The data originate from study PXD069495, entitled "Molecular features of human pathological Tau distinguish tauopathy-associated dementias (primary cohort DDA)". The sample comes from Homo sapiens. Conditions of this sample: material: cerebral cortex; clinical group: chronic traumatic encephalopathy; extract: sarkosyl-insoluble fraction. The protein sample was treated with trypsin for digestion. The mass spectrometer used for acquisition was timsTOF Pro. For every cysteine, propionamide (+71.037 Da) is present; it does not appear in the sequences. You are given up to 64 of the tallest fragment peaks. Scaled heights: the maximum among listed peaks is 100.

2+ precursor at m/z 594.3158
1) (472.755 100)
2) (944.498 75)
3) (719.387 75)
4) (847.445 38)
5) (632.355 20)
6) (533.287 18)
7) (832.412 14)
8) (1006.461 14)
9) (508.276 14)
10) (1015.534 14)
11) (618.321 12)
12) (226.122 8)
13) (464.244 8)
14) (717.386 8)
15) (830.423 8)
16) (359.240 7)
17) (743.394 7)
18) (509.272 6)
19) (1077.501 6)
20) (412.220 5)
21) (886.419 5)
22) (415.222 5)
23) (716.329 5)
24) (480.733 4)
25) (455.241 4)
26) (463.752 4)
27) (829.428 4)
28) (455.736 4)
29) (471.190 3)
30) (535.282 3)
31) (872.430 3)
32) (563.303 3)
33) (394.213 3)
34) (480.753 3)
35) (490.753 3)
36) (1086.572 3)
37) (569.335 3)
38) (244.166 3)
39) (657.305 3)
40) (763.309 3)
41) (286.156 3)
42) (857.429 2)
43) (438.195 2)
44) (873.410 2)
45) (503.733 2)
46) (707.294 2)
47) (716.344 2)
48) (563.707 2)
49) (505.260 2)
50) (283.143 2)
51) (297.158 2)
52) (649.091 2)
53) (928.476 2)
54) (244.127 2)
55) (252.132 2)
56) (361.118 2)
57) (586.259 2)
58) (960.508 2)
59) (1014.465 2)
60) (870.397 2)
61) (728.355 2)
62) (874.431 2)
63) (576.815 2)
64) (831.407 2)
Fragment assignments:
244.13	b3
297.16	int APQ
359.24	y3
412.22	int PQSV
415.22	y7-H2O^2
463.75	y8-H2O^2
464.24	y8-NH3^2
472.76	y8^2
508.28	y9^2
533.29	y4
535.28	y10-NH3^2
632.36	y5
657.31	int PQSVCA
719.39	y6
829.43	y7-H2O
830.42	y7-NH3
847.45	y7
944.50	y8
1015.53	y9
1086.57	y10
Proposed sequence: TAAPQSVCALR, probability 99%
Elemental formula: C49H86N16O16S
Calculated monoisotopic mass: 1186.6128 Da
Error: +3.5 ppm
Matched intensity: 70%
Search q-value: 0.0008
From protein: Alpha-2-macroglobulin (A2M, P01023)
Protein's organism: Homo sapiens
Precursor neutral mass: 1186.617 Da
Termini: one end was not made by the enzyme